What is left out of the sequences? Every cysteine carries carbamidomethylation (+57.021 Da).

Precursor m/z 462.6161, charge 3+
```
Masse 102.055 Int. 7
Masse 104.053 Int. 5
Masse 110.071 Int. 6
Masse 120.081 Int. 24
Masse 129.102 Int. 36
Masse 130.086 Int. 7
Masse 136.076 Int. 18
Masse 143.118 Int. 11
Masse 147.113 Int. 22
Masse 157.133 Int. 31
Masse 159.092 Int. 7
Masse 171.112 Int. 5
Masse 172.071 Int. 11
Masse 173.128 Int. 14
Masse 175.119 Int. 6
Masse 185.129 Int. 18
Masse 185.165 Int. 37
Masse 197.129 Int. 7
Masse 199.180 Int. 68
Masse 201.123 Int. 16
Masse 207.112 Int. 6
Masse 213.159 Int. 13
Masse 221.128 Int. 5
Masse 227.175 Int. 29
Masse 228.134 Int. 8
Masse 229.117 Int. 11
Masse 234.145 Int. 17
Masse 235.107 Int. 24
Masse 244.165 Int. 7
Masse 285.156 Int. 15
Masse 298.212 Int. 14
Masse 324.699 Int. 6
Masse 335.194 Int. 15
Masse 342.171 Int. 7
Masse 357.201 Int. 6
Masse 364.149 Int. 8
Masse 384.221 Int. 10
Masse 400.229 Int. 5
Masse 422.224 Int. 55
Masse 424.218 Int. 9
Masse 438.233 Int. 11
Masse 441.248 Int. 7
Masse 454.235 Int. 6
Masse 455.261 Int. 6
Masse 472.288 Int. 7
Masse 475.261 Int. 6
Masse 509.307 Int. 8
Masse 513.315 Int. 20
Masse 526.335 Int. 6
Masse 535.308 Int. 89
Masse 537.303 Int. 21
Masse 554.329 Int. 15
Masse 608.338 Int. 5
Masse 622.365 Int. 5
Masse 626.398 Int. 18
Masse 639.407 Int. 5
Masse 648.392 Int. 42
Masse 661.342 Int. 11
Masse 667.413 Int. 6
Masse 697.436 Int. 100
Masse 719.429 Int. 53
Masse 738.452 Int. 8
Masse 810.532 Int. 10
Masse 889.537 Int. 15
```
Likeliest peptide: VINGLGIAIISTSK
Confidence: 0.99
Modifications: none
Molecular formula: C62H112N16O19
Calculated mass: 1384.8290 Da
Error: -1.8 ppm
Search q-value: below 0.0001
Neutral mass: 1384.826 Da
Residues the ladder does not order: V1-I2, N3-G4
Annotation:
y5	535.308
y4	422.224
y7	719.429
y6	648.392
a2	185.165
y1-H2O	129.102
y1	147.113
b6-NH3	537.303
y2	234.145
b6	554.329
y3	335.194
internal ING	285.156
y9	889.537
internal IAI	298.212
b2	213.159
b4	384.221
internal GLG	228.134
b8	738.452
y1-NH3	130.086
y3-H2O^2	159.092
y6^2	324.699
b7	667.413
a6	526.335

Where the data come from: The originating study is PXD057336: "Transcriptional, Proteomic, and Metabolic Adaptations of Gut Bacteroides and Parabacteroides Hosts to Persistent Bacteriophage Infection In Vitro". Proteolytic enzyme: trypsin. These are HCD spectra acquired on Orbitrap Exploris 480.